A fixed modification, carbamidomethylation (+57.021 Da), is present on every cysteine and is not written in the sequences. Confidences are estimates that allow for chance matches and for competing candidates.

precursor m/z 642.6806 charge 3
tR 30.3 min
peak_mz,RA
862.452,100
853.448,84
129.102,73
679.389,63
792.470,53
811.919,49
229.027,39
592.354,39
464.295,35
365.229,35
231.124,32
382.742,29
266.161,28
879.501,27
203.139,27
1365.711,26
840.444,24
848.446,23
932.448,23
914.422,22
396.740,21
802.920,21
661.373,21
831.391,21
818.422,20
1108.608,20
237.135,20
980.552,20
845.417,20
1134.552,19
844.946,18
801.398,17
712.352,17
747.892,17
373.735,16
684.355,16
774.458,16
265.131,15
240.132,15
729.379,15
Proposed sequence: KHVVQSISTQQEKETIA [secure, 99%]
PTMs: none
Theoretical neutral mass: 1925.0218 Da
Error: -1.0 ppm
Intensity explained: 64%
Organism: Homo sapiens
Observed mass: 1925.020 Da
Residues the ladder does not order: K1-H2, Q11-E12, K13-E14, I16-A17
Annotation: 203.139: y2, 237.135: int(HV), 266.161: b2, 365.229: b3, 396.740: b7(2+), 464.295: b4, 592.354: b5, 661.373: b6-H2O, 679.389: b6, 774.458: b7-H2O, 792.470: b7, 801.398: y7-NH3, 802.920: b14-H2O(2+), 811.919: b14(2+), 818.422: y7, 853.448: b15-H2O(2+), 862.452: b15(2+), 879.501: b8, 980.552: b9, 1108.608: b10, 1134.552: y10, 1365.711: b12

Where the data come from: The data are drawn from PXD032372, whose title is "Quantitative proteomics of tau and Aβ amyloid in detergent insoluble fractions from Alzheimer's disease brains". The sample was taken from Homo sapiens. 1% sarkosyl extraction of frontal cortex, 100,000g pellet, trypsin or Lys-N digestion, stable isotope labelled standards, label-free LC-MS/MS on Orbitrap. Sample details: material: frontal cortex; clinical group: Alzheimer's disease. Protease for the digest: Lys-N. Spectra were acquired by HCD fragmentation; the instrument was Orbitrap Eclipse.